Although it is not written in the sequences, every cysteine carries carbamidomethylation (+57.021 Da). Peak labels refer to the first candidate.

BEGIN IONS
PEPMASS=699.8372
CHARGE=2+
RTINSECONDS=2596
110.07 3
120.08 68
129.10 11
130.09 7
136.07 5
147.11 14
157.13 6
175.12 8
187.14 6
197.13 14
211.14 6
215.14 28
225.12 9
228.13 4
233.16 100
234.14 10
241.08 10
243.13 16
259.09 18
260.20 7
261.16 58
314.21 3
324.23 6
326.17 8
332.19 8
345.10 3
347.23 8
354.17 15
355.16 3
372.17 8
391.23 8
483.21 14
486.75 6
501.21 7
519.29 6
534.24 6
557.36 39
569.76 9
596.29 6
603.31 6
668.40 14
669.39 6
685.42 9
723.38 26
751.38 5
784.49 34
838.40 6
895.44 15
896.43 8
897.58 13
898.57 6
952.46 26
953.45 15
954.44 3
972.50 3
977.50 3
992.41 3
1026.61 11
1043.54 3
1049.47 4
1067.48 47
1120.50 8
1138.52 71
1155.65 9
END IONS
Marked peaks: y1+ at 147.11; y2+ at 260.20; y3+ at 391.23; y4+ at 519.29; y6+ at 723.38; y7+ at 838.40; y8+ at 895.44; y9+ at 952.46; y10+ at 1067.48; y10++ at 534.24; y11+ at 1138.52; y11++ at 569.76; b2+ at 261.16; b3+ at 332.19; y1-H2O+ at 129.10; y1-NH3+ at 130.09; y10-H2O+ at 1049.47; y11-H2O+ at 1120.50; a2+ at 233.16; internal-N(deam)GGD at 345.10; immonium F at 120.08
What it could be:
  FLAN(deam)GGDGFQMIK (0.99)
PTMs: deamidation on N4 | Elemental formula: C63H95N15O19S | Calculated mass: 1397.6649 Da | Error: -3.6 ppm | Source protein: 5'-nucleotidase (NT5E, P21589) | Protein positions: 500-512 | Species: Homo sapiens | Neutral mass: 1397.660 Da | Residues whose order the peaks leave open: F1-L2, G8-F9

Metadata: The sample is from Homo sapiens. For these spectra the fragmentation method was HCD.